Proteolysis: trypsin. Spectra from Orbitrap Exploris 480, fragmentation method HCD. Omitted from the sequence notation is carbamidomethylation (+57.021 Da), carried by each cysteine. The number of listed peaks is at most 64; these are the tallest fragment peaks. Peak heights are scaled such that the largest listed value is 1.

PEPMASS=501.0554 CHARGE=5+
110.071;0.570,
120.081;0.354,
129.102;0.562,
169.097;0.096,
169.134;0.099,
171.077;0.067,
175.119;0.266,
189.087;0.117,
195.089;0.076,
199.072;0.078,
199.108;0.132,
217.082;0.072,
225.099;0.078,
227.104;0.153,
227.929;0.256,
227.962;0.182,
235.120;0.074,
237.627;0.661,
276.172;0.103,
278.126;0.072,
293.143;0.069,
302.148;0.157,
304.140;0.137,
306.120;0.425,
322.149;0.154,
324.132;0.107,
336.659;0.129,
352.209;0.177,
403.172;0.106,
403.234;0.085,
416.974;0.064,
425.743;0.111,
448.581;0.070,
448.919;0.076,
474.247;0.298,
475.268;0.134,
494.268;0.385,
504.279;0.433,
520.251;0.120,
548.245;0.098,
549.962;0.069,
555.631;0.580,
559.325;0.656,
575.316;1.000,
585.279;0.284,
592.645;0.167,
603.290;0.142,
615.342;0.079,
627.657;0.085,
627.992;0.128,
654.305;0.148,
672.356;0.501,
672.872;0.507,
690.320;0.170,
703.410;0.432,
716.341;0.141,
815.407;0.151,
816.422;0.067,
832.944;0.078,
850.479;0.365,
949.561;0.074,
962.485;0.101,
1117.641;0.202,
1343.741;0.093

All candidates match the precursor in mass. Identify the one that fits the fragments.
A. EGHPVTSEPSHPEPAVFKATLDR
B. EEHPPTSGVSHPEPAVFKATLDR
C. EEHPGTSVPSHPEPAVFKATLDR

Candidate A: EGHPVTSEPSHPEPAVFKATLDR. b and y ion matches: 19 for A, 15 for B and 17 for C.

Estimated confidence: 99%
Matched peaks:
110.071,H immonium
120.081,F immonium
169.097,int. PA
171.077,int. TS-H2O
175.119,y(1)+
189.087,int. TS
195.089,int. GH
199.072,int. SE-H2O
199.108,int. EP-CO
217.082,int. SE
225.099,int. SH
227.104,int. EP
235.120,int. HP
276.172,int. FK
302.148,b(6)-H2O++
304.140,int. PSH-H2O
306.120,b(3)-H2O+
322.149,int. PSH
324.132,b(3)+
352.209,y(6)++
403.172,b(4)-H2O+
403.234,y(3)+
425.743,y(7)++
448.581,y(12)+++
448.919,y(12)+++ 13C
494.268,y(13)+++
504.279,y(4)+
520.251,b(5)+
548.245,int. PSHPE
555.631,y(15)+++
559.325,y(10)++
575.316,y(5)+
603.290,b(6)-H2O+
627.657,y(17)+++
627.992,y(17)+++ 13C
690.320,b(7)-H2O+
703.410,y(6)+
832.944,y(15)++
850.479,y(7)+
949.561,y(8)+
1117.641,y(10)+
1343.741,y(12)+